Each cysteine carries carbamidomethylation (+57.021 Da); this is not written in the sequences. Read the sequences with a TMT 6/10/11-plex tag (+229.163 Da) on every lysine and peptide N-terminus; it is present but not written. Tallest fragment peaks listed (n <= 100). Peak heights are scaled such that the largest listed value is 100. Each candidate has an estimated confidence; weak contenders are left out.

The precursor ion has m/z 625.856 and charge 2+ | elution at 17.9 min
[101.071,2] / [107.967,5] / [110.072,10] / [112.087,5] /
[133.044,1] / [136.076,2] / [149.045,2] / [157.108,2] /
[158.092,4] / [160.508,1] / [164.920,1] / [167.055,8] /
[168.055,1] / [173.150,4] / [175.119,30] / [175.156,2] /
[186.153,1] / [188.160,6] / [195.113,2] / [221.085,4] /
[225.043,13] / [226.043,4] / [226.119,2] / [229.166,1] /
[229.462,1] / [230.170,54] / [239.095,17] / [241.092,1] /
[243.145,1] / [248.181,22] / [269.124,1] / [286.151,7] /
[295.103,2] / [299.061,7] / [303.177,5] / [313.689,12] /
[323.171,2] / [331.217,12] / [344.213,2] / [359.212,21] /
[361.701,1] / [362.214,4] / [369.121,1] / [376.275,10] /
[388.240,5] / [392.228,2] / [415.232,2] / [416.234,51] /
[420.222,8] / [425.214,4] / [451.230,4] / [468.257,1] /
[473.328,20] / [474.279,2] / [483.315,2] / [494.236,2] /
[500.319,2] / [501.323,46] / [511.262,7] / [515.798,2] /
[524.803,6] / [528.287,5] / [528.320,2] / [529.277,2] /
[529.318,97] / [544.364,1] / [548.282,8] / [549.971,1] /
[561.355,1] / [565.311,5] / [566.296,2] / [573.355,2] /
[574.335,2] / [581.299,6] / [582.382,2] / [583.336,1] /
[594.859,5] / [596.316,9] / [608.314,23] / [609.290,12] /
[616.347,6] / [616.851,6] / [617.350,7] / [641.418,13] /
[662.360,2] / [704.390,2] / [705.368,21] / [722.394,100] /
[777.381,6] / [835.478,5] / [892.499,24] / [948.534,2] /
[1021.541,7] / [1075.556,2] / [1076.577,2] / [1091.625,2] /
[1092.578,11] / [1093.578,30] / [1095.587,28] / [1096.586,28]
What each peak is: y1 +R 175.119, y2 +Q 303.177, y4 +PQ 528.287, y6 +PP 722.394, y6²⁺ 361.701, y7 +I 835.478, y8 +G 892.499, b1 +E 359.212, b2 +G 416.234, b3 +I 529.318, b7 948.534, y1-H2O 157.108, y1-NH3 158.092, y2-NH3 286.151, y4-NH3 511.262, y5-NH3 608.314, y6-NH3 705.368, a1 331.217, a2 388.240, a3 501.323, p-H2O²⁺ 616.851, int PP 195.113, int PQ 226.119, int PPQ 323.171, int PPPQ 420.222, int PPQQ 451.230, int PPPQQ 548.282, imm Q 101.071, imm R-NH3 112.087, tag ion 230.170, p-H2O²⁺ M+1 617.350
Interpretation: EGIPPPQQR
Estimated probability: 98%
Alternatives: none
Modifications: only the fixed ones; Elemental formula: C52[13C]4H92N15[15N]O16; Intensity explained: 59%; Bond coverage: 6 of 8; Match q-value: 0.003; Source protein: Ubiquitin-like protein NEDD8 (NEDD8, A0A3T0JLT4); Residues: 34-42; Observed mass: 1249.697 Da

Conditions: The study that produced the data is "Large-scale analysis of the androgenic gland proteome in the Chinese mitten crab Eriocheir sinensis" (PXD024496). Origin (species): Eriocheir sinensis. Experimental condition: material: androgenic gland. The proteins underwent trypsin digestion. Mass spectrometer: Q Exactive HF. Fragmentation method: HCD.